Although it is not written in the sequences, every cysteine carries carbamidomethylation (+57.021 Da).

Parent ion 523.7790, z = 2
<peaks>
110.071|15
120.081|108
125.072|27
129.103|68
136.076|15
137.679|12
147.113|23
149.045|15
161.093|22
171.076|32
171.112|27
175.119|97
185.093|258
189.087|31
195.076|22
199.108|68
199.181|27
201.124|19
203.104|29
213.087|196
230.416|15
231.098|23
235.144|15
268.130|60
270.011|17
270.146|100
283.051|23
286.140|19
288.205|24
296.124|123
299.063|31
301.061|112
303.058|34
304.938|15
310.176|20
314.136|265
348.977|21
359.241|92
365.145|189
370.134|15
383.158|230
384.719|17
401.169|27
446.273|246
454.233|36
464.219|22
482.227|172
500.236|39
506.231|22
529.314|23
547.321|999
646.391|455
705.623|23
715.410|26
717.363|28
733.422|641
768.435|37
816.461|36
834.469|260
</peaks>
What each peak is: [(547.321, "y5+"), (733.422, "y7+"), (646.391, "y6+"), (314.136, "b3+"), (834.469, "y8+"), (185.093, "a2+"), (446.273, "y4+"), (383.158, "b4-H2O+"), (213.087, "b2+"), (482.227, "b5-H2O+"), (296.124, "b3-H2O+"), (175.119, "y1+"), (359.241, "y3+"), (199.108, "PT internal"), (500.236, "b5+"), (816.461, "y8-H2O+"), (171.076, "TS-H2O internal"), (189.087, "TS internal"), (401.169, "b4+"), (171.112, "PT-CO internal"), (715.410, "y7-H2O+"), (288.205, "y2+"), (529.314, "y5-H2O+"), (195.076, "b2-H2O+"), (161.093, "TS-CO internal"), (201.124, "VT internal"), (286.140, "a3+")]
Sequence: DPTSVTSALR (0.99)
Mods: none | Molecular formula: C43H75N13O17 | Intensity explained: 79% | Cleavages seen: 8 of 9 | Protein: Heat shock protein beta-7 (HSPB7, Q9UBY9) | Position in protein: 133-142 | Species: Homo sapiens

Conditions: The specimen is from Homo sapiens. Ions fragmented via HCD.